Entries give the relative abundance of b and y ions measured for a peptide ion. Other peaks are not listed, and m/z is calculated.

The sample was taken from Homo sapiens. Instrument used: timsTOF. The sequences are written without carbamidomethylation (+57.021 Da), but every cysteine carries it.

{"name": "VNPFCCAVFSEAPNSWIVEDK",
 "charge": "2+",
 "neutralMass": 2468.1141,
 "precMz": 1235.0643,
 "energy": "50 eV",
 "peak_list": [[262.140, 638, "y2"], [391.182, 777, "y3"], [490.251, 999, "y4"], [603.335, 657, "y5"], [618.270, 444, "b5"], [778.301, 620, "b6"], [789.414, 592, "y6"], [849.338, 703, "b7"], [876.446, 694, "y7"], [948.407, 786, "b8"], [1087.542, 601, "y9"], [1095.475, 472, "b9"], [1158.579, 379, "y10"], [1182.507, 611, "b10"], [1287.622, 361, "y11"], [1311.550, 518, "b11"], [1374.654, 231, "y12"], [1382.587, 324, "b12"], [1521.722, 564, "y13"], [1620.790, 361, "y14"]]}

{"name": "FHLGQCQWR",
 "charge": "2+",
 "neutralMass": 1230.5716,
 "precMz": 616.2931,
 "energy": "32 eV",
 "peak_list": [[285.135, 313, "b2"], [398.219, 999, "b3"], [455.240, 462, "b4"], [649.287, 901, "y4"], [777.346, 373, "y5"], [834.368, 303, "y6"], [947.452, 224, "y7"]]}

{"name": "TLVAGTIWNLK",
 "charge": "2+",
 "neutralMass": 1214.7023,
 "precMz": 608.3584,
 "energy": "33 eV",
 "peak_list": [[215.139, 289, "b2"], [260.197, 173, "y2"], [314.207, 202, "b3"], [374.240, 202, "y3"], [385.245, 212, "b4"], [543.314, 238, "b6"], [560.319, 302, "y4"], [656.398, 334, "b7"], [673.403, 472, "y5"], [774.451, 562, "y6"], [831.472, 424, "y7"], [842.477, 475, "b8"], [902.509, 424, "y8"], [1001.578, 999, "y9"]]}

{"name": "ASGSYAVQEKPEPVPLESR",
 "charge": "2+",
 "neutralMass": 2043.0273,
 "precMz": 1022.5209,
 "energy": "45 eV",
 "peak_list": [[601.330, 448, "y5"], [636.299, 689, "b7"], [797.452, 459, "y7"], [1023.547, 999, "y9"], [1280.684, 551, "y11"], [1408.743, 333, "y12"], [1578.849, 448, "y14"]]}

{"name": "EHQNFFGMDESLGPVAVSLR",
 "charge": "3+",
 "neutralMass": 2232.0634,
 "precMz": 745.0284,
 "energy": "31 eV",
 "peak_list": [[288.203, 326, "y2"], [371.235, 408, "y7²⁺"], [375.235, 165, "y3"], [399.745, 498, "y8²⁺"], [456.287, 730, "y9²⁺"], [474.303, 244, "y4"], [499.803, 240, "y10²⁺"], [509.210, 150, "b4"], [545.341, 433, "y5"], [553.722, 315, "b9²⁺"], [618.243, 405, "b10²⁺"], [621.838, 365, "y12²⁺"], [644.409, 354, "y6"], [656.279, 172, "b5"], [661.759, 319, "b11²⁺"], [715.869, 90, "y14²⁺"], [718.301, 501, "b12²⁺"], [741.462, 985, "y7"], [746.812, 405, "b13²⁺"], [789.403, 172, "y15²⁺"], [795.338, 419, "b14²⁺"], [798.483, 999, "y8"], [803.347, 540, "b6"], [844.872, 408, "b15²⁺"], [860.369, 261, "b7"], [862.937, 483, "y16²⁺"], [880.391, 258, "b16²⁺"], [911.567, 372, "y9"], [929.925, 283, "b17²⁺"], [991.409, 193, "b8"], [998.599, 354, "y10"], [1106.436, 269, "b9"], [1127.642, 261, "y11"], [1235.479, 175, "b10"], [1242.669, 229, "y12"], [1322.511, 136, "b11"], [1435.595, 330, "b12"], [1492.616, 272, "b13"]]}

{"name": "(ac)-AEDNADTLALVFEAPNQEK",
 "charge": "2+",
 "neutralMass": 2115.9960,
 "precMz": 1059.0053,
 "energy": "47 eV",
 "peak_list": [[472.167, 416, "b4"], [543.205, 375, "b5"], [615.310, 315, "y5"], [658.231, 791, "b6"], [686.347, 168, "y6"], [759.279, 583, "b7"], [815.389, 999, "y7"], [872.363, 335, "b8"], [943.400, 610, "b9"], [962.458, 972, "y8"], [1056.484, 603, "b10"], [1061.526, 349, "y9"], [1155.553, 228, "b11"], [1174.610, 396, "y10"], [1245.647, 355, "y11"], [1302.621, 221, "b12"], [1431.664, 335, "b13"], [1459.779, 449, "y13"]]}

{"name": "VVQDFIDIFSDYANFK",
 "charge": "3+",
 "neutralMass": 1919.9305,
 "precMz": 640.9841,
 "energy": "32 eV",
 "peak_list": [[327.203, 279, "b3"], [408.224, 525, "y3"], [442.230, 513, "b4"], [479.261, 467, "y4"], [496.230, 649, "y8²⁺"], [589.298, 830, "b5"], [642.325, 285, "y5"], [702.382, 564, "b6"], [757.352, 818, "y6"], [817.409, 383, "b7"], [844.384, 435, "y7"], [930.493, 513, "b8"], [991.452, 999, "y8"], [1104.536, 260, "y9"]]}

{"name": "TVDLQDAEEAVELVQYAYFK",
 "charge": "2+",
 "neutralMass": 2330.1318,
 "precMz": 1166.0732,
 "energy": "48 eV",
 "peak_list": [[294.181, 415, "y2"], [316.150, 239, "b3"], [429.234, 260, "b4"], [457.245, 729, "y3"], [528.282, 307, "y4"], [557.293, 567, "b5"], [672.320, 390, "b6"], [691.345, 434, "y5"], [743.357, 324, "b7"], [819.404, 999, "y6"], [872.400, 255, "b8"], [918.472, 424, "y7"], [1001.442, 189, "b9"], [1031.556, 312, "y8"], [1072.479, 241, "b10"], [1160.599, 297, "y9"], [1171.548, 81, "b11"], [1259.667, 212, "y10"], [1300.590, 71, "b12"], [1330.704, 189, "y11"], [1413.674, 293, "b13"], [1459.747, 87, "y12"], [1512.743, 60, "b14"], [1588.789, 137, "y13"], [1640.801, 181, "b15"], [1659.826, 89, "y14"]]}

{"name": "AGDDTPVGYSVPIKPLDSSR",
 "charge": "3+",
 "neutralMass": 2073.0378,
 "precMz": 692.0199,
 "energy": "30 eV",
 "peak_list": [[460.167, 926, "b5"], [506.793, 915, "y9²⁺"], [599.843, 494, "y11²⁺"], [656.289, 455, "b7"], [674.347, 819, "y6"], [709.886, 455, "y13²⁺"], [759.420, 629, "y14²⁺"], [802.442, 769, "y7"], [807.946, 999, "y15²⁺"], [858.470, 993, "y16²⁺"], [915.983, 415, "y17²⁺"], [1012.579, 270, "y9"], [1400.706, 253, "b14"]]}

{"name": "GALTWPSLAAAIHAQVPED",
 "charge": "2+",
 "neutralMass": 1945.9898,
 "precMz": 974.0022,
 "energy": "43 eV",
 "peak_list": [[263.087, 66, "y2"], [343.198, 401, "b4"], [360.140, 999, "y3"], [459.209, 100, "y4"], [529.277, 427, "b5"], [626.330, 88, "b6"], [658.304, 95, "y6"], [713.362, 106, "b7"], [795.363, 143, "y7"], [826.446, 91, "b8"], [897.483, 70, "b9"], [908.447, 87, "y8"], [968.520, 178, "b10"], [979.484, 76, "y9"], [1039.557, 101, "b11"], [1050.521, 77, "y10"], [1121.559, 45, "y11"], [1152.641, 38, "b12"], [1234.643, 104, "y12"], [1289.700, 35, "b13"], [1321.675, 80, "y13"], [1360.737, 35, "b14"], [1418.727, 238, "y14"], [1587.864, 128, "b16"], [1604.807, 59, "y15"]]}